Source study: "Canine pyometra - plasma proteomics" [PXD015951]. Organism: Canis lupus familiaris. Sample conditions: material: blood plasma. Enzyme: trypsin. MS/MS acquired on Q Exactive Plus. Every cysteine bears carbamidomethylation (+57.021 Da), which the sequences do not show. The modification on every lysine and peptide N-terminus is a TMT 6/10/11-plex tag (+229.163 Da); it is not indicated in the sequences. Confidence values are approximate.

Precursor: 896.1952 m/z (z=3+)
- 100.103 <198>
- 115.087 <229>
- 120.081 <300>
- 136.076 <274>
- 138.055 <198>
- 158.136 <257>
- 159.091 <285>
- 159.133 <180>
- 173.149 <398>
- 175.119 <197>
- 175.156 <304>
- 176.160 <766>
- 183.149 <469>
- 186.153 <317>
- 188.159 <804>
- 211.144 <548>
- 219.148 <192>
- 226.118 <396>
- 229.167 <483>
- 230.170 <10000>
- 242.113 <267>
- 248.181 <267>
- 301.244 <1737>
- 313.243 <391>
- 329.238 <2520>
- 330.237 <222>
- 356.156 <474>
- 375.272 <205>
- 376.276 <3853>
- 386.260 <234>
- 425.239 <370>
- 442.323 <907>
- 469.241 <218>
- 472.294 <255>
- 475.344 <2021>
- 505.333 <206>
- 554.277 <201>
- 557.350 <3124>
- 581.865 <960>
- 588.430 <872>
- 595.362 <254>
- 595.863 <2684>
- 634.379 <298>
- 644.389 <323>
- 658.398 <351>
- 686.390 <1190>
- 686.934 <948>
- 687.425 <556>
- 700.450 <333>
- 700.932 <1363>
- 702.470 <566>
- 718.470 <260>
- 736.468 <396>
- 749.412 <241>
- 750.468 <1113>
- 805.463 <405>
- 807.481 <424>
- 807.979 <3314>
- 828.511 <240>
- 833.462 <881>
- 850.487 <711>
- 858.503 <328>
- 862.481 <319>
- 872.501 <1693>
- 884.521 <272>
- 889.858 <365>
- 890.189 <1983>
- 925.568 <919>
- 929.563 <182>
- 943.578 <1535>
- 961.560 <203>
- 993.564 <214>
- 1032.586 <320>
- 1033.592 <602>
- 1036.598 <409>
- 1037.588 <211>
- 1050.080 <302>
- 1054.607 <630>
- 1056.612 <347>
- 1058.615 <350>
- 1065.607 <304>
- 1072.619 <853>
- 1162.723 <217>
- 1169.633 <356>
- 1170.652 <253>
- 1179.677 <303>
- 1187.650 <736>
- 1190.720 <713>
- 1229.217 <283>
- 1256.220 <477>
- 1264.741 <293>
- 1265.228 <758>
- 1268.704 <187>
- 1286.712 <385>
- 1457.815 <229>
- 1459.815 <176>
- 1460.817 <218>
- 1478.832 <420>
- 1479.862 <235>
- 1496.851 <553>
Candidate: VLDEFKPLVDEP[Oxidation]QNLVK - 70%
Fragment ions:
* 120.08 = imm F
* 183.15 = int. PL-CO
* 211.14 = int. PL
* 230.17 = intact tag
* 242.11 = int. P[Oxidation]Q
* 301.24 = a1
* 329.24 = b1
* 356.16 = int. P[Oxidation]QN
* 376.28 = y1
* 425.24 = int. PLVD
* 442.32 = b2
* 469.24 = int. P[Oxidation]QNL
* 472.29 = y6++
* 475.34 = y2
* 505.33 = int. FK
* 557.35 = b3
* 588.43 = y3
* 595.86 = b6++
* 634.38 = int. EFK
* 644.39 = b7++
* 658.40 = a4
* 686.39 = b4
* 700.93 = b8++
* 702.47 = y4
* 750.47 = b9++
* 805.46 = a5
* 807.98 = b10++
* 833.46 = b5
* 872.50 = b11++
* 890.19 = precursor-H2O+++
* 943.58 = y6
* 1050.08 = b14++
* 1054.61 = y7-H2O
* 1056.61 = y14-H2O++
* 1065.61 = y14++
* 1072.62 = y7
* 1162.72 = a6
* 1169.63 = y8-H2O
* 1179.68 = y16++
* 1187.65 = y8
* 1190.72 = b6
* 1268.70 = y9-H2O
* 1286.71 = y9
* 1478.83 = y11-H2O
* 1496.85 = y11